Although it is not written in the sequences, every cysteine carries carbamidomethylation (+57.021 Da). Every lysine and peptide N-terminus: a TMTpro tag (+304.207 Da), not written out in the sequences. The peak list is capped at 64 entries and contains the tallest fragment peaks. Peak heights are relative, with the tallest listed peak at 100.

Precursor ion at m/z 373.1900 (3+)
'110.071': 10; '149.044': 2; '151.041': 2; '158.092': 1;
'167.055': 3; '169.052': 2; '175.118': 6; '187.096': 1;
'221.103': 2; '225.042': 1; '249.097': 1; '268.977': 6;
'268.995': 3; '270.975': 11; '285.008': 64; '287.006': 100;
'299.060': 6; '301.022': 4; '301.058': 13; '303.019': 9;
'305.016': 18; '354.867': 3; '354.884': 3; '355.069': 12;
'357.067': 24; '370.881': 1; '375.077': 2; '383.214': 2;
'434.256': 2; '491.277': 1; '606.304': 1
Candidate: EGDEAHR - strong
PTMs: only the fixed ones
Elemental formula: C39[13C]7H73N13[15N]2O17
Matched intensity: 8%
Backbone bonds with an ion: 5 of 6
Organism: Mus musculus
Measured neutral mass: 1116.548 Da
Residues the ladder does not order: A5-H6
Assigned peaks:
110.071  H immonium
175.118  y1
434.256  b1
383.214  y3
158.092  y1-17
606.304  b3
491.277  b2

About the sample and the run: The sample material stems from Mus musculus. The proteins were cleaved with trypsin. MS instrument: Orbitrap Fusion Lumos.